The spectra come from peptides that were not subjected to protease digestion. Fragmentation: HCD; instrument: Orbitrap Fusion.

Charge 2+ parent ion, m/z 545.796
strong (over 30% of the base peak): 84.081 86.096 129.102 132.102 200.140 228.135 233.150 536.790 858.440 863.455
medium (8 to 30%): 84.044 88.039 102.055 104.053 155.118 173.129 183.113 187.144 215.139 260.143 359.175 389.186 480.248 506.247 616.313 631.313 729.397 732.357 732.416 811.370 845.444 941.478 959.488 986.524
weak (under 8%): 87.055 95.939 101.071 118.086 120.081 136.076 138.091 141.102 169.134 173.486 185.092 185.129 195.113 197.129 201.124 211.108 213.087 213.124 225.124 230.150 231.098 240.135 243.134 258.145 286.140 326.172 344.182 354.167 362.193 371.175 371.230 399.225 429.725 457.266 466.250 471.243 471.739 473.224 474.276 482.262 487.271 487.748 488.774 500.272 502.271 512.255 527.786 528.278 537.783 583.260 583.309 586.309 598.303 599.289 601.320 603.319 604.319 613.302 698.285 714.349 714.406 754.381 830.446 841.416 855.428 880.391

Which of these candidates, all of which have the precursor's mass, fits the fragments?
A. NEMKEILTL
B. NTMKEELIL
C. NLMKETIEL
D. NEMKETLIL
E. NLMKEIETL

Chosen: E (NLMKEIETL).

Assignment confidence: 0.99
Marked peaks: 84.04 = imm(E-H2O) | 84.08 = imm(K-NH3) | 86.10 = imm(L/I) | 87.06 = a1 | 102.06 = imm(E) | 104.05 = imm(M) | 132.10 = y1 | 200.14 = a2 | 211.11 = b2-NH3 | 213.09 = internal-ET-H2O | 215.14 = y2-H2O | 225.12 = internal-EI-H2O | 228.14 = b2 | 230.15 = internal-KE-CO | 231.10 = internal-ET | 233.15 = y2 | 240.14 = internal-KE-H2O | 243.13 = internal-EI | 258.15 = internal-KE | 260.14 = internal-MK | 344.18 = y3-H2O | 359.18 = b3 | 362.19 = y3 | 371.18 = internal-MKE-H2O | 371.23 = internal-KEI | 389.19 = internal-MKE | 429.73 = b7(2+) | 457.27 = y4-H2O | 471.24 = b8-H2O(2+) | 471.74 = b8-NH3(2+) | 473.22 = internal-EIET | 480.25 = b8(2+) | 487.27 = b4 | 488.77 = y8(2+) | 500.27 = internal-KEIE | 502.27 = internal-LMKE | 536.79 = precursor-H2O(2+) | 586.31 = y5-H2O | 598.30 = b5-H2O | 599.29 = b5-NH3 | 604.32 = y5 | 616.31 = b5 | 714.41 = y6-H2O | 729.40 = b6 | 732.42 = y6 | 830.45 = a7 | 841.42 = b7-NH3 | 845.44 = y7-H2O | 858.44 = b7 | 863.46 = y7 | 941.48 = b8-H2O | 959.49 = b8